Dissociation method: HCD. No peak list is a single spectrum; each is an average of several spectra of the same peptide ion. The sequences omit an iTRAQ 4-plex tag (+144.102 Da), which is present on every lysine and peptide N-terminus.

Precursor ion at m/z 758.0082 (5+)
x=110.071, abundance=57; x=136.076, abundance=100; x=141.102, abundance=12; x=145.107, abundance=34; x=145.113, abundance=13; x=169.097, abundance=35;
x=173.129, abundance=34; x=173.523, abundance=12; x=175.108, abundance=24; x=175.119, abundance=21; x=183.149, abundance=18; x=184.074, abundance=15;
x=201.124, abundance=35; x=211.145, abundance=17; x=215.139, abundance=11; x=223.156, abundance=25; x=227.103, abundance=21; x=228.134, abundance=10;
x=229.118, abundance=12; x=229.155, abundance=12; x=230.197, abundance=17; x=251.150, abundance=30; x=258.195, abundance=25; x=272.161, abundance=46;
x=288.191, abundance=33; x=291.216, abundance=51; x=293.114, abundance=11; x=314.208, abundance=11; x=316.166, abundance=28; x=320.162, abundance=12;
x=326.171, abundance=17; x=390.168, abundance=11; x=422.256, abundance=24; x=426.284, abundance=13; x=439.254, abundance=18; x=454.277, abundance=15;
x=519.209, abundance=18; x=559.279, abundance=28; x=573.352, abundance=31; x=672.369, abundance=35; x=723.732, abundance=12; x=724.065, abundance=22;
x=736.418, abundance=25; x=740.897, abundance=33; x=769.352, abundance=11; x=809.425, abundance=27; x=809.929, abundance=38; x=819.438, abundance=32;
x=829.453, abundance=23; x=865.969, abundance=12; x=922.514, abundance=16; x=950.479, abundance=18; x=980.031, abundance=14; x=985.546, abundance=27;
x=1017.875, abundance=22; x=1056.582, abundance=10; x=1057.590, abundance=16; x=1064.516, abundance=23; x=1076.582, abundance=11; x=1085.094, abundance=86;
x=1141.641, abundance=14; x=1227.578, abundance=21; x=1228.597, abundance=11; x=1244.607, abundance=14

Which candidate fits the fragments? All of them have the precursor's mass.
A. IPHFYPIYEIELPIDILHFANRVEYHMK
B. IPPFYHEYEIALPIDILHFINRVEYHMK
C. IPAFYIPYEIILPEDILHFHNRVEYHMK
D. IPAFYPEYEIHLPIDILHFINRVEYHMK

Result: D, IPAFYPEYEIHLPIDILHFINRVEYHMK.

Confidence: 99%
Fragment matches:
Y immonium	136.076
b17 2+	1085.094
H immonium	110.071
y1	291.216
b12 2+ iso1	809.929
whole tag	145.107
y10 2+	740.897
b4	573.352
int PAF	316.166
b12 2+	809.425
b5	736.418
b1	258.195
y2	422.256
y16 3+ iso1	724.065
int PEYE	519.209
int LPID	439.254
a1	230.197
int PID	326.171
y13 2+	922.514
y17 2+	1141.641
y14 2+	980.031
b3	426.284
y16 3+	723.732
y12 2+	865.969
int YPE	390.168
b25 3+	1076.582
int PEYEIH	769.352